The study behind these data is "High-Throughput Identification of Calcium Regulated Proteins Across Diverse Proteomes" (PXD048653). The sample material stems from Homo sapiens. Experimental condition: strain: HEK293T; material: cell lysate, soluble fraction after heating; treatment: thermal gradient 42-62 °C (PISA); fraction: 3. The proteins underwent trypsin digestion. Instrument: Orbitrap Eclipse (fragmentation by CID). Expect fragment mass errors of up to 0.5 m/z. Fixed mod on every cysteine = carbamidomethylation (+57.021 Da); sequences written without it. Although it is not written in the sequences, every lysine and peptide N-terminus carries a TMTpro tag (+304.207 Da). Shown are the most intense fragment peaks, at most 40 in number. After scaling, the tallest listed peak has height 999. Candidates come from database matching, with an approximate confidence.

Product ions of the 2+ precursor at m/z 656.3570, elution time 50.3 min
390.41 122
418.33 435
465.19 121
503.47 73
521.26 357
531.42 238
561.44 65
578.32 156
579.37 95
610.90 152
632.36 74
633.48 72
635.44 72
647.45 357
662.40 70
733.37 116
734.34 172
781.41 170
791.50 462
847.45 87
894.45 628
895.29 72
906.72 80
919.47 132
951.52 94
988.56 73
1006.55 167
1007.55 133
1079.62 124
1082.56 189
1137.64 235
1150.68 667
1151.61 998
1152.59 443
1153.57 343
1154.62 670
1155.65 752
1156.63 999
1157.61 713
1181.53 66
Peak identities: 390.41 a1, 418.33 b1, 503.47 a2, 521.26 y4, 531.42 b2, 632.36 y5-H2O, 647.45 parent-H2O²⁺, 662.40 b3, 781.41 y6, 791.50 b4, 894.45 y7, 895.29 y7+i, 919.47 b5, 988.56 b6-H2O, 1006.55 b6, 1007.55 b6+i, 1137.64 b7
Sequences that fit:
1) IIMEQSMR (confidence 99%)
Mods: only the fixed ones
Elemental formula: C49[13C]7H99N13[15N]2O16S2
Monoisotopic mass: 1310.7011 Da
Error: -1.3 ppm
Explained intensity: 34%
Neutral mass: 1310.699 Da